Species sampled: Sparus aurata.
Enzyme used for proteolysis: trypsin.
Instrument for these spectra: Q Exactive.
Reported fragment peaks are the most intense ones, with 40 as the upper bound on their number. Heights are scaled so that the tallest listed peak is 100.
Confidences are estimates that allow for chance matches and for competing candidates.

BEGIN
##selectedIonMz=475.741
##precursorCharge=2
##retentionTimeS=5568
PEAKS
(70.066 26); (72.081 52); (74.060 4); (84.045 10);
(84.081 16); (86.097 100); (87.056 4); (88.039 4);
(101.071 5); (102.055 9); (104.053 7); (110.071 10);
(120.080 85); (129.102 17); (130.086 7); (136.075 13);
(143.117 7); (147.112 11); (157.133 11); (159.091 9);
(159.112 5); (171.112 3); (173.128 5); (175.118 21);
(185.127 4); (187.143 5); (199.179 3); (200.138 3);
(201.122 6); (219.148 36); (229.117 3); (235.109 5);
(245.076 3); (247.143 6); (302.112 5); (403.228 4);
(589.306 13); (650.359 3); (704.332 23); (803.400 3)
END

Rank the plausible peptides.
FVDWIDR 0.99

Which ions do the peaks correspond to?
175.118 [y1 +R], 403.228 [y3 +ID], 589.306 [y4 +W], 704.332 [y5 +D], 803.400 [y6 +V], 247.143 [b2 +FV], 219.148 [a2], 201.122 [int. ID-CO], 229.117 [int. ID], 302.112 [int. DW], 72.081 [immonium V], 86.097 [immonium L/I], 88.039 [immonium D], 120.080 [immonium F], 159.091 [immonium W]

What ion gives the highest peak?
What appears at m/z 86.097 is immonium L/I, namely the immonium ion of leucine or isoleucine.

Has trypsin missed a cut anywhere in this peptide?
No missed cleavages.

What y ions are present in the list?
y1, y3, y4, y5 and y6.